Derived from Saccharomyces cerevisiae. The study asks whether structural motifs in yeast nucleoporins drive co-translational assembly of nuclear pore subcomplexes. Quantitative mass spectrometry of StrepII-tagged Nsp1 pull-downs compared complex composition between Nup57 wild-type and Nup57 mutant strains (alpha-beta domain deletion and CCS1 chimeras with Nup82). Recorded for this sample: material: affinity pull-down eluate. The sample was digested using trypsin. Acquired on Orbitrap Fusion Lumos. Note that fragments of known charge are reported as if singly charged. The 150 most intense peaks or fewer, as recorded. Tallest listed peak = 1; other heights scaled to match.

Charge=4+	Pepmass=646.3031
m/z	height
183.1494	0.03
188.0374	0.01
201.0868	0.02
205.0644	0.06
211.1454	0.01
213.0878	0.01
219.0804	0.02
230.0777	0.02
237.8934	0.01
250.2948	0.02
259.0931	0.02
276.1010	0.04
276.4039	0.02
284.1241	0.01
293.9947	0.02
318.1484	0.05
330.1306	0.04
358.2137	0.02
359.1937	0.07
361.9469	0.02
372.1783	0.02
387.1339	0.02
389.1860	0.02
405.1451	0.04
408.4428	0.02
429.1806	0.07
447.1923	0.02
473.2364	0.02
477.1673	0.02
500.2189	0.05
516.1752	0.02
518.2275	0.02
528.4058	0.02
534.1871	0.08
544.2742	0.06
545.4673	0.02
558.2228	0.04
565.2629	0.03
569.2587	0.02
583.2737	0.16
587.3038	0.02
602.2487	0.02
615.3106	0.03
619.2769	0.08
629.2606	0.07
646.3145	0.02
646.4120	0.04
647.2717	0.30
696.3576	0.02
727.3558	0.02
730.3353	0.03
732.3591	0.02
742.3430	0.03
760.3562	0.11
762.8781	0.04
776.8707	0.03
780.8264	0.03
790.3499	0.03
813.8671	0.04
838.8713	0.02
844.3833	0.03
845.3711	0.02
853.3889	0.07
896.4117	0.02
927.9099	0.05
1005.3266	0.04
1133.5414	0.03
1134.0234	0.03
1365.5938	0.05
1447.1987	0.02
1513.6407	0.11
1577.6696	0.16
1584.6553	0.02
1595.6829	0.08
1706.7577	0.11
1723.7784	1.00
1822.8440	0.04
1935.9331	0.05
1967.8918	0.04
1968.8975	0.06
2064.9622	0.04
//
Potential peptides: unidentified
Measured neutral mass: 2581.183 Da